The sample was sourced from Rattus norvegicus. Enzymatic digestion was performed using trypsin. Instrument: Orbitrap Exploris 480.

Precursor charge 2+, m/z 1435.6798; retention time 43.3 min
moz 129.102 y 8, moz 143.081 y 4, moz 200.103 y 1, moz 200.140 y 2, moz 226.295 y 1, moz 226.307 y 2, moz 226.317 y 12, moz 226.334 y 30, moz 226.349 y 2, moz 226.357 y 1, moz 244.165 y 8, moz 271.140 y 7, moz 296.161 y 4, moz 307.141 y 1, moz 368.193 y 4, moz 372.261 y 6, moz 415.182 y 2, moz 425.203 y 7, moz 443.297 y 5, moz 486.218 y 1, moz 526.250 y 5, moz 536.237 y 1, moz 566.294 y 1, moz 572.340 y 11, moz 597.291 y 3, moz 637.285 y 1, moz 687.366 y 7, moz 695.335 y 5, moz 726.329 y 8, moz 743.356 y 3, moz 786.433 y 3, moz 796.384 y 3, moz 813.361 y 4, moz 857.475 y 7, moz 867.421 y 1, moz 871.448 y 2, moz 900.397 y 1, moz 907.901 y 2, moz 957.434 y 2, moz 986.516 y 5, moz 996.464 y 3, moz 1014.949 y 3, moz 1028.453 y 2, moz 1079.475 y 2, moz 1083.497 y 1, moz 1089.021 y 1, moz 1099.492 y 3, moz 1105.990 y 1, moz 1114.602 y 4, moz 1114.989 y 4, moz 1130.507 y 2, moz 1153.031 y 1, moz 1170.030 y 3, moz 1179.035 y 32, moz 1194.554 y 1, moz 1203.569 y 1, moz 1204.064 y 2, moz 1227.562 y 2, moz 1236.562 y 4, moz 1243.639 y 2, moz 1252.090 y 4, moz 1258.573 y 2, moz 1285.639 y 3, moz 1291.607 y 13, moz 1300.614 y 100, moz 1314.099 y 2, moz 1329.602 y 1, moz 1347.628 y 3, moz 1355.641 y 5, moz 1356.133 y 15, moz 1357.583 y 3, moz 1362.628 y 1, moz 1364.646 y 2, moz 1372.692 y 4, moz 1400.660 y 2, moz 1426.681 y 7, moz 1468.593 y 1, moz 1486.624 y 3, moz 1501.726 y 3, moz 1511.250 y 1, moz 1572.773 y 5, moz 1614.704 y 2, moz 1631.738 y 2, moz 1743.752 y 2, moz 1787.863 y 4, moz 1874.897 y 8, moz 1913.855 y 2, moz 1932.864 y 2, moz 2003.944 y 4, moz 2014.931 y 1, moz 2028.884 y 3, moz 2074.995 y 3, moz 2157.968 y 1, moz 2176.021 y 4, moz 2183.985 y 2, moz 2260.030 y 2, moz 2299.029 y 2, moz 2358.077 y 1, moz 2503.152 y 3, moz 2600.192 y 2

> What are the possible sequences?
- AAQPPTETAESSQAEEEKEAVDEAKPK | 99%

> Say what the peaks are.
244.17 [y2]; 372.26 [y3]; 443.30 [y4]; 572.34 [y5]; 687.37 [y6]; 786.43 [y7]; 857.48 [y8]; 986.52 [y9]; 1114.60 [y10]; 1243.64 [y11]; 1372.69 [y12]; 1501.73 [y13]; 1572.77 [y14]; 1787.86 [y16]; 1874.90 [y17]; 2003.94 [y18]; 2075.00 [y19]; 2176.02 [y20]; 1153.03 [y21++]; 1203.57 [y22++]; 2503.15 [y23]; 1252.09 [y23++]; 2600.19 [y24]; 1300.61 [y24++]; 1364.65 [y25++]; 143.08 [b2]; 271.14 [b3]; 368.19 [b4]; 566.29 [b6]; 695.34 [b7]; 796.38 [b8]; 867.42 [b9]; 996.46 [b10]; 1083.50 [b11]; 2183.99 [b21]; 2299.03 [b22]; 1314.10 [b25++]; 1362.63 [b26++]; 129.10 [y1-H2O]; 1194.55 [y22-H2O++]; 1291.61 [y24-H2O++]; 1355.64 [y25-H2O++]; 1356.13 [y25-NH3++]; 1426.68 [precursor-H2O++]; 200.10 [internal AQ]; 200.14 [internal AK]; 296.16 [internal PPT]; 415.18 [internal EAVD]; 425.20 [internal PPTE]; 526.25 [internal PPTET]; 597.29 [internal PPTETA]; 1204.06 [y22++ isotope]

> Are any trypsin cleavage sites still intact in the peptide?
The missed-cleavage count is 1, with no cut after K18.

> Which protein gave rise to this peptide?
Neuromodulin (Gap43, P07936), residues 181 to 207.

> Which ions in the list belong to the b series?
b2, b3, b4, b6, b7, b8, b9, b10, b11, b21, b22, b25 and b26.

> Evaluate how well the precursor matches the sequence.
Theoretical m/z 1435.6805; mass error -0.5 ppm.